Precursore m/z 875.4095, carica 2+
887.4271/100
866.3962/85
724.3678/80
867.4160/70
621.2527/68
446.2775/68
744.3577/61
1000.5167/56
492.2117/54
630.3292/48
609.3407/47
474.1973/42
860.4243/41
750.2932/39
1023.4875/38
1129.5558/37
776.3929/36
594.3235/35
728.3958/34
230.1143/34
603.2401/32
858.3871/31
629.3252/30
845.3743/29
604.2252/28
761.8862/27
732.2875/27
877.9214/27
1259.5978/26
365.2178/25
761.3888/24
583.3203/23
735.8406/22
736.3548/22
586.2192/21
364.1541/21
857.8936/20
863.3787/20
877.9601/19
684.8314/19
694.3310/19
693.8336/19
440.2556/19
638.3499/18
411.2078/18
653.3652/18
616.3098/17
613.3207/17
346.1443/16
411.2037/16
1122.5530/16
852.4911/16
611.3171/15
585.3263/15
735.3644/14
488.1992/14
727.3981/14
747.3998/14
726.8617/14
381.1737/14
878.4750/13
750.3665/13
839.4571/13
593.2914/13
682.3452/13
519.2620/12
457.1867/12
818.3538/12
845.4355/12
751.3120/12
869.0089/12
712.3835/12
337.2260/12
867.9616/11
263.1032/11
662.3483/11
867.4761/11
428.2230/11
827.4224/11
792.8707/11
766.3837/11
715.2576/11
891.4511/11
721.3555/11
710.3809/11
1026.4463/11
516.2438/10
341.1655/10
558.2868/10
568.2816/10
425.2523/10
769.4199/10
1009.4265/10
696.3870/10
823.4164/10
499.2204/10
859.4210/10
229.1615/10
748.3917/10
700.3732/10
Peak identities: y6 (887.4271), parent-H2O^2+ (866.3962), y5 (724.3678), b5 (621.2527), y3 (446.2775), y11^2+ (744.3577), y7 (1000.5167), b4 (492.2117), y4 (609.3407), b4-H2O (474.1973), b6 (750.2932), y8 (1129.5558), int(TQ) (230.1143), b5-H2O (603.2401), b7-H2O (845.3743), b5-NH3 (604.2252), b6-H2O (732.2875), y11-NH3^2+ (735.8406), b3 (364.1541), b7 (863.3787), y10-H2O^2+ (684.8314), y10^2+ 13C (694.3310), y10^2+ (693.8336), b3-H2O (346.1443), int(TQEE) (488.1992), b2 (263.1032), y12-H2O^2+ (792.8707), b8 (1026.4463), b8-NH3 (1009.4265)
Proposed sequence: FDTQEELYDYWLK
Chance of being right: 99%
Modified residues: none; Elemental formula: C83H112N16O26; Theoretical neutral mass: 1748.7934 Da; Share of listed intensity explained: 46%; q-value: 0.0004; Order not shown by the fragments: F1-D2, W11-K13

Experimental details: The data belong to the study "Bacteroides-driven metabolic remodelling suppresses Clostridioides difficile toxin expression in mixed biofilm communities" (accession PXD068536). This sample is of Phocaeicola dorei CL02T00C15 origin. Conditions of this sample: strain: CL02T00C15; medium: SAB+ broth. Digestion enzyme: trypsin. The measurements were made on timsTOF Pro.